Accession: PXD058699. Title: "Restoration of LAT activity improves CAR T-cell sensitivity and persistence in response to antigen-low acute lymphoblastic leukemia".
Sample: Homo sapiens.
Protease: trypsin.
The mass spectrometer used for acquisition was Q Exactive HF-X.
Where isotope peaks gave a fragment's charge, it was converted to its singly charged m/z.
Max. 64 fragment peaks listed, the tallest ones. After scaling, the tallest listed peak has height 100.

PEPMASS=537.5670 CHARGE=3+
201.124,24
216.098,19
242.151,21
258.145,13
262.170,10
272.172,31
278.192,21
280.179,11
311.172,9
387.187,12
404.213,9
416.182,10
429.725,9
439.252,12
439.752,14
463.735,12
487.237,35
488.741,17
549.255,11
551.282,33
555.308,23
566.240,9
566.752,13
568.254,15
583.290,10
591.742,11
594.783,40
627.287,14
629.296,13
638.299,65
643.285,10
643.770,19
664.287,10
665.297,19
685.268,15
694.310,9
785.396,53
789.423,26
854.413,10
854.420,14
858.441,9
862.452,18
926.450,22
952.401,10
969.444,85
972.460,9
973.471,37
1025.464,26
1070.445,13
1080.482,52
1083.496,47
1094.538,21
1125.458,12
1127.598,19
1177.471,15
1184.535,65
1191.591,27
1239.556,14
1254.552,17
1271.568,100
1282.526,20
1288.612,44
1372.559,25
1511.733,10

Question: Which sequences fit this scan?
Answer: GALSSQDS[Phospho]PHFQEK - confident

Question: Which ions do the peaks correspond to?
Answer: 1271.568 is y11-H3PO4 | 969.444 is y8-H3PO4 | 1184.535 is y10-H3PO4 | 785.396 is y6 | 551.282 is y4 | 242.151 is b3 | 1282.526 is y10 | 1177.471 is y9-H2O | 685.268 is y11 2+ | 258.145 is y2-H2O | 387.187 is y3-NH3 | 549.255 is y9-H3PO4 2+ | 854.413 is y7-H3PO4 | 952.401 is y7 | 311.172 is b4-H2O | 404.213 is y3

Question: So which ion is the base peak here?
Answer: The peak at m/z 1271.568 comes from y11-H3PO4, that is, the last 11 residues (SSQDSPHFQEK), charge 1+ after loss of phosphoric acid.

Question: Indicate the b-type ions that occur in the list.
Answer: b3.